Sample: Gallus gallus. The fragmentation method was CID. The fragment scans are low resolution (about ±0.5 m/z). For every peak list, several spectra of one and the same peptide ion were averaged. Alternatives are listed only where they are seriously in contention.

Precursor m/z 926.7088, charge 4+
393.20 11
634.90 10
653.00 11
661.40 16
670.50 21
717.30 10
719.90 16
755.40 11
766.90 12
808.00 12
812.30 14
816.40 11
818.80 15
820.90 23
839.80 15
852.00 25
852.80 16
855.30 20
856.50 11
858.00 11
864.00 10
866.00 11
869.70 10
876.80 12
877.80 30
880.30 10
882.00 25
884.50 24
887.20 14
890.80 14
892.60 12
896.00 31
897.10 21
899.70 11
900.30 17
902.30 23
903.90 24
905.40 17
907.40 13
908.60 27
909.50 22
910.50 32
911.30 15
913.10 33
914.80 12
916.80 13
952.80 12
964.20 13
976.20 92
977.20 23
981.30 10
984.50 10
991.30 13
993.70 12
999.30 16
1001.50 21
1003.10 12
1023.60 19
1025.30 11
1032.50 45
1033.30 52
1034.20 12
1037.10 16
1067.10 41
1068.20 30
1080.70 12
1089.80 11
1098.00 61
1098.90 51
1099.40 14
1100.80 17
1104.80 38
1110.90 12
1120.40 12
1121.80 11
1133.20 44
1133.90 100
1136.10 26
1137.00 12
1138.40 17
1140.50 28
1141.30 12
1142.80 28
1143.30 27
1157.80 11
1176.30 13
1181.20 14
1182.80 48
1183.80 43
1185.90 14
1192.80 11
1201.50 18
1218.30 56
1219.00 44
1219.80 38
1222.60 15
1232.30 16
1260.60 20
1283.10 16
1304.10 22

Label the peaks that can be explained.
[(1099.40, "y9"), (976.20, "y16²⁺"), (1032.50, "y17²⁺"), (1098.00, "y18²⁺"), (1133.90, "y19²⁺"), (1219.00, "y21²⁺"), (1067.10, "y27³⁺"), (1104.80, "y28³⁺"), (393.20, "b3"), (1140.50, "b9"), (634.90, "b10²⁺"), (670.50, "b11²⁺"), (719.90, "b12²⁺"), (877.80, "b15²⁺"), (1001.50, "b17²⁺"), (1037.10, "b18²⁺"), (1182.80, "b20²⁺"), (1141.30, "b9 13C")]

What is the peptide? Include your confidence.
YNDLKEETFKAVAMITFAQYLQRC(+57.02)SYEGLSK (99%)

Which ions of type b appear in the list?
b3, b9, b10, b11, b12, b15, b17, b18 and b20.

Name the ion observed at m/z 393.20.
m/z 393.20 is assigned as b3, that is, the first 3 residues (YND), charge 1+.

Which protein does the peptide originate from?
Albumin (ALB, P19121), residues 38 to 68.